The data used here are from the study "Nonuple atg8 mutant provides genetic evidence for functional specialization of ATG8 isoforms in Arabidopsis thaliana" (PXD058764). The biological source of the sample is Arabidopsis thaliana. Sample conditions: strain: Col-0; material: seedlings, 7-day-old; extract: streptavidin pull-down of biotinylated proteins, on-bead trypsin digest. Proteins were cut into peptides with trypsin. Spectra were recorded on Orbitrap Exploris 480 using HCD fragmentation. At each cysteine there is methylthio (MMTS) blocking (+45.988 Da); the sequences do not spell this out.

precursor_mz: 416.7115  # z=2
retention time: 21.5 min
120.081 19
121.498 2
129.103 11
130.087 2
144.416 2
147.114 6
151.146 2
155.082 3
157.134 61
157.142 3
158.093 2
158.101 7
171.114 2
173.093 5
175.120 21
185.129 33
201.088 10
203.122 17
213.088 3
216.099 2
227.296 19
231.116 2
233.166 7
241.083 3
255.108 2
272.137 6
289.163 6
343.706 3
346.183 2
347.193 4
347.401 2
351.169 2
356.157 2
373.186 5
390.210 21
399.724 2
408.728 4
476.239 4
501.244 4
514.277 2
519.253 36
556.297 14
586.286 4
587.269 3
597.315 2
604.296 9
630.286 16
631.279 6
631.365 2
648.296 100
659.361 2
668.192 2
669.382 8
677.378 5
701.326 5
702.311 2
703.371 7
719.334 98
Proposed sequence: LAEETNR 0.99
Formula: C33H57N11O14 | Calculated monoisotopic mass: 831.4086 Da | Error: -0.2 ppm | Explained intensity: 69% | Backbone bonds with an ion: 6 of 6 | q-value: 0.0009 | Precursor neutral mass: 831.408 Da | Order not fixed by the main ion series: none
Explained peaks: [(175.120, "y1"), (289.163, "y2"), (390.210, "y3"), (519.253, "y4"), (648.296, "y5"), (719.334, "y6"), (185.129, "b2"), (158.093, "y1-17"), (272.137, "y2-17"), (373.186, "y3-17"), (501.244, "y4-18"), (630.286, "y5-18"), (701.326, "y6-18"), (702.311, "y6-17"), (351.169, "y6-18(2+)"), (157.134, "a2"), (173.093, "AE-28 internal"), (201.088, "AE internal"), (216.099, "TN internal")]